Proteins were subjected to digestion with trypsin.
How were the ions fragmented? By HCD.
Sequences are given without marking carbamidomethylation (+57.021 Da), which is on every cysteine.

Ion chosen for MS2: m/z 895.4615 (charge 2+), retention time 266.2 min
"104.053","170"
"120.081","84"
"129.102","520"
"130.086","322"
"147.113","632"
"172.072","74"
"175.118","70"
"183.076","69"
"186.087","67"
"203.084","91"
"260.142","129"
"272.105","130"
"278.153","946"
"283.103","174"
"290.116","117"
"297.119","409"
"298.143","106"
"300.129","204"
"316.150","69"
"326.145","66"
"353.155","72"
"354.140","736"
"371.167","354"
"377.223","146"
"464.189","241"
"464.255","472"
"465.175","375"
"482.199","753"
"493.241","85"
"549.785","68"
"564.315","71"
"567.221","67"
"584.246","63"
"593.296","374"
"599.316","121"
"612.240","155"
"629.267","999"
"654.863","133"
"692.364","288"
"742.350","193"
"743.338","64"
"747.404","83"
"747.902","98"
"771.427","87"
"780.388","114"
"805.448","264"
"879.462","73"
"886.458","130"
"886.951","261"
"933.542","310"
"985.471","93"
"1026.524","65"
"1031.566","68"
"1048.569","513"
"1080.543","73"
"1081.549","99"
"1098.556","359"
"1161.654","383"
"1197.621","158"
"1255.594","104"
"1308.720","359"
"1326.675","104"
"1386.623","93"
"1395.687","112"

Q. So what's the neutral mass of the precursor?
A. 1788.908 Da [(m/z − 1.00728) × 2].

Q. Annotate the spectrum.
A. 147.113: y1 +K | 278.153: y2 +M | 377.223: y3 +V | 464.255: y4 +S | 593.296: y5 +E | 692.364: y6 +V | 805.448: y7 +L | 933.542: y8 +K | 1048.569: y9 +D | 1161.654: y10 +I | 1308.720: y11 +F | 654.863: y11 2+ | 747.404: y13 2+ +GQ | 183.076: b2 +[-17.0265]-QA | 297.119: b3 +N | 354.140: b4 +G | 482.199: b5 +Q | 629.267: b6 +F | 742.350: b7 +I | 985.471: b9 +DK | 493.241: b9 2+ | 1098.556: b10 +L | 549.785: b10 2+ | 1197.621: b11 +V | 599.316: b11 2+ | 1326.675: b12 +E | 129.102: y1-H2O | 130.086: y1-NH3 | 260.142: y2-H2O | 464.189: b5-H2O | 465.175: b5-NH3 | 612.240: b6-NH3 | 1080.543: b10-H2O | 1395.687: b13-H2O | 326.145: a4 | 886.458: p-H2O 2+ | 886.951: p-NH3 2+ | 172.072: int NG | 186.087: int AN | 300.129: int NGQ | 316.150: int VES | 371.167: int ANGQ | 104.053: immonium M | 120.081: immonium F | 747.902: y13 2+ isotope | 1081.549: b10-H2O isotope

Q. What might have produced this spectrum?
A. [-17.0265]-QANGQFIDKLVESVMK
Estimated confidence: near certain, 99%
Lower-ranked matches: -

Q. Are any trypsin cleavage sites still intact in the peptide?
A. The chain stayed uncut after K9, which makes 1.

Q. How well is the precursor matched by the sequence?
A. The deviation from the calculated m/z of 895.4613 is +0.2 ppm.

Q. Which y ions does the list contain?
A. y1, y2, y3, y4, y5, y6, y7, y8, y9, y10, y11 and y13.